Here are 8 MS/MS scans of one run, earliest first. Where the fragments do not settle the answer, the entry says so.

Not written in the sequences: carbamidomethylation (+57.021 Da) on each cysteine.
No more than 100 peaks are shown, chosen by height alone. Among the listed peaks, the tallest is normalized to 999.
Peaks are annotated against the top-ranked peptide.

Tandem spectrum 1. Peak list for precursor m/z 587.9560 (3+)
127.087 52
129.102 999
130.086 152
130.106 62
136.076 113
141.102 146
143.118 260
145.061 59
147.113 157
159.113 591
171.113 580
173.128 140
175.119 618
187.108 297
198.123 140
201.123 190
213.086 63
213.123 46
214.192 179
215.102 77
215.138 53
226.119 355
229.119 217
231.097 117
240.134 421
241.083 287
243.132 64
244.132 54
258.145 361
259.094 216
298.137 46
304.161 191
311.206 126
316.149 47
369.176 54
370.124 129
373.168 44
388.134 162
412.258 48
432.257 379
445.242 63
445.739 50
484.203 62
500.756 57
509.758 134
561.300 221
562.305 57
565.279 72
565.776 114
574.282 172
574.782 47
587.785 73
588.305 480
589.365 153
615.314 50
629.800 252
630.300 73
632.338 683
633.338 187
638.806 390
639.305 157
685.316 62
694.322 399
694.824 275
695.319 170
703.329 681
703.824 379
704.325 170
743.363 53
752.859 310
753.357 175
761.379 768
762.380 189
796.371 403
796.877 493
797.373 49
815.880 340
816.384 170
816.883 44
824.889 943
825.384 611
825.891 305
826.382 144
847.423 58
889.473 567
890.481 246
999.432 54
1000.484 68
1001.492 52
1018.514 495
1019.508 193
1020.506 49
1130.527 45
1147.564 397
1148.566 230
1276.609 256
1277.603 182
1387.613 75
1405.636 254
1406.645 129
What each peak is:
147.113	y1 +K
889.473	y8
445.242	y8 2+
1018.514	y9 +E
509.758	y9 2+
1147.564	y10 +E
574.282	y10 2+
1276.609	y11 +E
638.806	y11 2+
1405.636	y12 +Q(deam)
703.329	y12 2+
244.132	b2 +KD
129.102	y1-H2O
130.086	y1-NH3
258.145	y2-H2O
373.168	y3-H2O
500.756	y9-H2O 2+
1130.527	y10-NH3
565.279	y10-H2O 2+
565.776	y10-NH3 2+
629.800	y11-H2O 2+
1387.613	y12-H2O
694.322	y12-H2O 2+
226.119	b2-H2O
370.124	internal Q(deam)EE-H2O
388.134	internal Q(deam)EE
130.106	y1-H2O M+1
574.782	y10 2+ M+1
630.300	y11-H2O 2+ M+1
639.305	y11 2+ M+1
694.824	y12-H2O 2+ M+1
890.481	y8 M+1
1148.566	y10 M+1
1277.603	y11 M+1
1406.645	y12 M+1
Top candidate: KDLQ(deam)EEELRASADEK 70%

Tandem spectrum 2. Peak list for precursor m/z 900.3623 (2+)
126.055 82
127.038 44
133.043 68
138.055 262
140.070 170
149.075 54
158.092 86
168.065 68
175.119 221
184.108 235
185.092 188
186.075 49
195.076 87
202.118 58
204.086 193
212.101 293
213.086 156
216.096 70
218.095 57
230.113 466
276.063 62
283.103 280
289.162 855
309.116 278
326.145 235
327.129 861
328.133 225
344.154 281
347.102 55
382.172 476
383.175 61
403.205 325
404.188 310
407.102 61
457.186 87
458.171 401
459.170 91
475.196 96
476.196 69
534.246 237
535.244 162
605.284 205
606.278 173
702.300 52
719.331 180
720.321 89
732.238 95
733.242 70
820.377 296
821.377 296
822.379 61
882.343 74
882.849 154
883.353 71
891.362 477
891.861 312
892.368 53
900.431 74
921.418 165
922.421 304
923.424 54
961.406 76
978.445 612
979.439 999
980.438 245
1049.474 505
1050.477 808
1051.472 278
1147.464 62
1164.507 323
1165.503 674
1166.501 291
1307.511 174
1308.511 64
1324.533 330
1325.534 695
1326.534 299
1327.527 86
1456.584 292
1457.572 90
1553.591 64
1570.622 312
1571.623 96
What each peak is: none
Top candidate: unassigned

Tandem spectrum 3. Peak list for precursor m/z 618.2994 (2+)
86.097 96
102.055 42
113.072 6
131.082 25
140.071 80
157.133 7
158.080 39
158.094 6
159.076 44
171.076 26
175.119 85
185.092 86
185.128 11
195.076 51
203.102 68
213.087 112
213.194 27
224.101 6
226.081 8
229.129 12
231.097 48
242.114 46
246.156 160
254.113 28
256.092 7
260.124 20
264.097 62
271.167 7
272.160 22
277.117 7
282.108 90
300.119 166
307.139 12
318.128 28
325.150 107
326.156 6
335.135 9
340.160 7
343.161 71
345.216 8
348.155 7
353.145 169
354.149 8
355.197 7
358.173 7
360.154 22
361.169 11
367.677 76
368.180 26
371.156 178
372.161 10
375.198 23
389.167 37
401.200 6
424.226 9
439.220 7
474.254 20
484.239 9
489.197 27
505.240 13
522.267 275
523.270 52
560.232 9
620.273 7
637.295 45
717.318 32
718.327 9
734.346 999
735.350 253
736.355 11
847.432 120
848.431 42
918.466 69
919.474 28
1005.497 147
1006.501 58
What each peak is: none
Top candidate: no confident match

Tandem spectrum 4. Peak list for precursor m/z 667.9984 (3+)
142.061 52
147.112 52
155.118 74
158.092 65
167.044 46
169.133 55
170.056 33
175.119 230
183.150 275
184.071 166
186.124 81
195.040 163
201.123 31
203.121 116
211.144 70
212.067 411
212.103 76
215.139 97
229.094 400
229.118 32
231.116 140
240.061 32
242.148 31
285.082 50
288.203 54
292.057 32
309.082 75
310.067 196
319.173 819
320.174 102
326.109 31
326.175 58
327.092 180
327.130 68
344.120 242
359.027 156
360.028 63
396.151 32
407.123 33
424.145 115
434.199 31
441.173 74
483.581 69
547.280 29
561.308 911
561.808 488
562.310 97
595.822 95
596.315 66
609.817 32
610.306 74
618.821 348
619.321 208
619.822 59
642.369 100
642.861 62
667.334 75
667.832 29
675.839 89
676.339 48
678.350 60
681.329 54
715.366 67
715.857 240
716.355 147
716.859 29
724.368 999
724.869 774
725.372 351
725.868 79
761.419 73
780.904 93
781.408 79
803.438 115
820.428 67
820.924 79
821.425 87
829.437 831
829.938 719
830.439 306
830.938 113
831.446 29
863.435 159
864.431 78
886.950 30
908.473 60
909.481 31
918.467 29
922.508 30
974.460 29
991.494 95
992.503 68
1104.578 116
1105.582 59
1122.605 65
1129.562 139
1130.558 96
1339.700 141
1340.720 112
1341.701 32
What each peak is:
175.119	y1 +R
319.173	y3 +SG
434.199	y4 +D
547.280	y5 +L
761.419	y7 +TI
561.308	y10 2+ +GRF
618.821	y11 2+ +N(deam)
675.839	y12 2+ +N
724.368	y13 2+ +P
780.904	y14 2+ +I
829.437	y15 2+ +P
886.950	y16 2+ +D
229.094	b2 +NN
344.120	b3 +D
441.173	b4 +P
158.092	y1-NH3
1104.578	y10-NH3
609.817	y11-H2O 2+
610.306	y11-NH3 2+
715.366	y13-H2O 2+
715.857	y13-NH3 2+
820.428	y15-H2O 2+
820.924	y15-NH3 2+
212.067	b2-NH3
326.109	b3-H2O
327.092	b3-NH3
424.145	b4-NH3
183.150	internal PI-CO
201.123	internal LD-CO
211.144	internal PI
212.103	internal PN
215.139	internal TI
229.118	internal LD
327.130	internal NDP
320.174	y3 M+1
561.808	y10 2+ M+1
562.310	y10 2+ M+2
619.321	y11 2+ M+1
619.822	y11 2+ M+2
676.339	y12 2+ M+1
716.355	y13-NH3 2+ M+1
716.859	y13-NH3 2+ M+2
724.869	y13 2+ M+1
725.372	y13 2+ M+2
725.868	y13 2+ M+3
781.408	y14 2+ M+1
821.425	y15-NH3 2+ M+1
829.938	y15 2+ M+1
830.439	y15 2+ M+2
830.938	y15 2+ M+3
1105.582	y10-NH3 M+1
Top candidate: NNDPIPNN(deam)GRFTILDSGR via the M+1 peak 90%
Modified residues: deamidation on N8; Chemical formula: C84H133N27O30; Explained intensity: 75%

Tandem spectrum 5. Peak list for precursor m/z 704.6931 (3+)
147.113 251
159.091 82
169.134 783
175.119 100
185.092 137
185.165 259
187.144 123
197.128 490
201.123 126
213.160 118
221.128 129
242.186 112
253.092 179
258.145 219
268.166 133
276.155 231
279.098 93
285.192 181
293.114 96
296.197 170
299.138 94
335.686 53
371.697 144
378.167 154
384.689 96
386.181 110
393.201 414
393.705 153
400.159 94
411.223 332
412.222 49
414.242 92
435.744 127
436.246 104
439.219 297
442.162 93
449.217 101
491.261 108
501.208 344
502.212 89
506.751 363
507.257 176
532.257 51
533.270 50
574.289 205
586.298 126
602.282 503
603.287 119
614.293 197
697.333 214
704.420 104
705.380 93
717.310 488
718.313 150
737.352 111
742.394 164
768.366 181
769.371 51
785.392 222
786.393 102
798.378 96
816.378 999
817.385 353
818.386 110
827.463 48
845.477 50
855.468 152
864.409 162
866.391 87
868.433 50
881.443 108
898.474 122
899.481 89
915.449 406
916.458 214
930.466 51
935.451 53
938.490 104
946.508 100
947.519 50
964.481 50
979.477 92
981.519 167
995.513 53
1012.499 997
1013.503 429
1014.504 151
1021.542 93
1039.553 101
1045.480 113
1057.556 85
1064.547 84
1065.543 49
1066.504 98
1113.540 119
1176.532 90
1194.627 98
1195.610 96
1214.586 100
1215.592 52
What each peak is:
147.113	y1 +K
276.155	y2 +E
439.219	y3 +Y
602.282	y4 +Y
717.310	y5 +D
816.378	y6 +V
915.449	y7 +V
1012.499	y8 +P
506.751	y8 2+
1113.540	y9 +T
1214.586	y10 +T
285.192	b2 +LK(carb)
335.686	b5 2+ +TFH
785.392	b6 +D
393.201	b6 2+
898.474	b7 +I
258.145	y2-H2O
449.217	y7-H2O 2+
268.166	b2-NH3
768.366	b6-NH3
384.689	b6-NH3 2+
881.443	b7-NH3
981.519	b8-H2O
491.261	b8-H2O 2+
169.134	internal PV-CO
197.128	internal PV
253.092	internal HD
279.098	internal DY
293.114	internal YE
296.197	internal PVV
378.167	internal VDY
386.181	internal TFH
400.159	internal FHD
411.223	internal PVVD
442.162	internal DYY
501.208	internal TFHD
574.289	internal PVVDY
737.352	internal PVVDYY
393.705	b6 2+ M+1
502.212	internal TFHD M+1
507.257	y8 2+ M+1
603.287	y4 M+1
718.313	y5 M+1
769.371	b6-NH3 M+1
786.393	b6 M+1
817.385	y6 M+1
818.386	y6 M+2
899.481	b7 M+1
916.458	y7 M+1
1013.503	y8 M+1
1014.504	y8 M+2
1215.592	y10 M+1
Top candidate: LK(carb)TFHDITTPVVDYYEK 85%
Modified residues: carbamylation on K2; Chemical formula: C98H146N22O30; Error: -0.0 ppm; Explained intensity: 72%

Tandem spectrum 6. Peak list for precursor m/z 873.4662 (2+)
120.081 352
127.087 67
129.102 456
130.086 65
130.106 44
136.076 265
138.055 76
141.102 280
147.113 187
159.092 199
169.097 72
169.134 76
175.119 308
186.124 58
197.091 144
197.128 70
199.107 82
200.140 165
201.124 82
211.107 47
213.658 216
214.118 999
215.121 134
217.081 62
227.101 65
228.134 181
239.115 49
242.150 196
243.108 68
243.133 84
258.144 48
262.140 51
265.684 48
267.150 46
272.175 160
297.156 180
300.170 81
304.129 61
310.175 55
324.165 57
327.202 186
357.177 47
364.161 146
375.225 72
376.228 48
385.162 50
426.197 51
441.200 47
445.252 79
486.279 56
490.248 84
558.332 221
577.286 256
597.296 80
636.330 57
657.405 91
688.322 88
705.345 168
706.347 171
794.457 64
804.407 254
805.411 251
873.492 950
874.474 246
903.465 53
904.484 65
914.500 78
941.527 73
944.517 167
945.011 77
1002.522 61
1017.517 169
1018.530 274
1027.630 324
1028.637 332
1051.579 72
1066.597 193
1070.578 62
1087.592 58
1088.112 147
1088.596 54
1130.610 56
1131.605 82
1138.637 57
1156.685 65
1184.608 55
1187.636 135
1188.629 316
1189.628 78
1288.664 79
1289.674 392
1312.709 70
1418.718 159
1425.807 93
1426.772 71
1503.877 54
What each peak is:
147.113	y1 +K
262.140	y2 +D
375.225	y3 +L
490.248	y4 +D
577.286	y5 +S
705.345	y6 +Q
804.407	y7 +V
903.465	y8 +V
1017.517	y9 +N
1130.610	y10 +I
1187.636	y11 +G
1288.664	y12 +T
214.118	b2 +VN
327.202	b3 +L
129.102	y1-H2O
130.086	y1-NH3
688.322	y6-NH3
636.330	y12-NH3 2+
197.091	b2-NH3
310.175	b3-NH3
597.296	b6-NH3
186.124	a2
357.177	internal NLE
130.106	y1-H2O M+1
215.121	b2 M+1
706.347	y6 M+1
805.411	y7 M+1
1131.605	y10 M+1
1188.629	y11 M+1
1189.628	y11 M+2
1289.674	y12 M+1
Top candidate: VNLETGINVVQSDLDK via the M+2 peak 99%
Modified residues: none; Chemical formula: C74H126N20O28; Explained intensity: 38%; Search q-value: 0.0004

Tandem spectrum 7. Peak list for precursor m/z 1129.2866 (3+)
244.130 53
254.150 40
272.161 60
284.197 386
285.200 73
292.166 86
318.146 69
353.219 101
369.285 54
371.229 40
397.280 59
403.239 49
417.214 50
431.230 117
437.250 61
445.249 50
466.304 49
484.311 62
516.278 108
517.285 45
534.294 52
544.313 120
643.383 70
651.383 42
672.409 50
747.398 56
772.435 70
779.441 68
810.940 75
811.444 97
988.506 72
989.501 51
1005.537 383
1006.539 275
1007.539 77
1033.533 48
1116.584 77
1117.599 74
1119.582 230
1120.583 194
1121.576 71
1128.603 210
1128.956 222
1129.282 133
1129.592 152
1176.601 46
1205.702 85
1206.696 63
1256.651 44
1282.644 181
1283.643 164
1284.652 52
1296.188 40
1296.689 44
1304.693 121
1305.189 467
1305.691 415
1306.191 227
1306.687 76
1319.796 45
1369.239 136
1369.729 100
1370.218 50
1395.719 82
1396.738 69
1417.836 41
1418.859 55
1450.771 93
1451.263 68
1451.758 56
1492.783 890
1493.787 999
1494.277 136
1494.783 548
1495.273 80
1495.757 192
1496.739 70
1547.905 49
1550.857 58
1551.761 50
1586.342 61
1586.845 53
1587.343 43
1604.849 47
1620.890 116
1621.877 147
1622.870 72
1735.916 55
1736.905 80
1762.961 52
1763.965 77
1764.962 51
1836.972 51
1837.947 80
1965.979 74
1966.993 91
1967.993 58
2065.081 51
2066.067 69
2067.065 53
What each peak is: none
Top candidate: not identified

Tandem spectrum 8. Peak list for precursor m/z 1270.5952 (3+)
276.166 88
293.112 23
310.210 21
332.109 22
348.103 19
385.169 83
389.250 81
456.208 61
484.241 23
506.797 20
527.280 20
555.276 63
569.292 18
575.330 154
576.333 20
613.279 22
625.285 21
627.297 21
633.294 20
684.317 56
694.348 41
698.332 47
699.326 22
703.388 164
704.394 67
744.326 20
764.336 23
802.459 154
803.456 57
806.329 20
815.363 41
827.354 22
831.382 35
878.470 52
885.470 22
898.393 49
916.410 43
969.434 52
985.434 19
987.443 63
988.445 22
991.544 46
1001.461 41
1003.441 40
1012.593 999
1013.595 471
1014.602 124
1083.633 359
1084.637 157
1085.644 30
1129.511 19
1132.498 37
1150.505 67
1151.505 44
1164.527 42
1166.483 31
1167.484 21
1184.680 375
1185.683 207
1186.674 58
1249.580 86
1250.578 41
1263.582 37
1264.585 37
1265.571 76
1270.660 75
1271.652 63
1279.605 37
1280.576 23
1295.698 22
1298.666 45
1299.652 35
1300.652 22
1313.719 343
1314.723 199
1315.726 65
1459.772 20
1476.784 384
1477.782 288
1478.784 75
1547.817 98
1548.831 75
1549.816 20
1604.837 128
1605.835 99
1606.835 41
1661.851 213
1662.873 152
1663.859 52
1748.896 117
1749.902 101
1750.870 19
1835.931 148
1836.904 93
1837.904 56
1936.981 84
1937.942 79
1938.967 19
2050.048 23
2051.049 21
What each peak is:
276.166	y2 +TR
389.250	y3 +L
575.330	y4 +W
703.388	y5 +Q
802.459	y6 +V
1012.593	y8 +PI
506.797	y8 2+
1083.633	y9 +A
1184.680	y10 +T
1313.719	y11 +E
1476.784	y12 +Y
1547.817	y13 +A
1604.837	y14 +G
1661.851	y15 +G
1748.896	y16 +S
1835.931	y17 +S
1936.981	y18 +T
2050.048	y19 +L
456.208	b5
569.292	b6 +I
698.332	b7 +E
1001.461	b10 +MTA
1164.527	b11 +Y
1263.582	b12 +V
1295.698	y11-H2O
1459.772	y12-NH3
293.112	internal YE
310.210	internal PIV
385.169	internal PSAE
627.297	internal PSAEIE
576.333	y4 M+1
704.394	y5 M+1
803.456	y6 M+1
1013.595	y8 M+1
1014.602	y8 M+2
1084.637	y9 M+1
1085.644	y9 M+2
1185.683	y10 M+1
1264.585	b12 M+1
1314.723	y11 M+1
1315.726	y11 M+2
1477.782	y12 M+1
1478.784	y12 M+2
1548.831	y13 M+1
1605.835	y14 M+1
1606.835	y14 M+2
1749.902	y16 M+1
2051.049	y19 M+1
Top candidate: APSAEIEMTAYVM(ox)MSMLTSSGGAYETAPIVQWLTR via the M+1 peak 30% / APSAEIEMTAYVMM(ox)SMLTSSGGAYETAPIVQWLTR via the M+1 peak 30% / APSAEIEMTAYVMMSM(ox)LTSSGGAYETAPIVQWLTR via the M+1 peak 30%

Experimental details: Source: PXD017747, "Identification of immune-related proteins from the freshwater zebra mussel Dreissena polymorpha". The sample under study is from Dreissena polymorpha. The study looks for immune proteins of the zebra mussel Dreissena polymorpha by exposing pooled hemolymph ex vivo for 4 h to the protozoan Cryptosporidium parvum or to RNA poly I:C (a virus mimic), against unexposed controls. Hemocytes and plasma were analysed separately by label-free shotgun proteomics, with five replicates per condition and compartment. Peptides were produced with trypsin as the protease. Instrument: Q Exactive HF.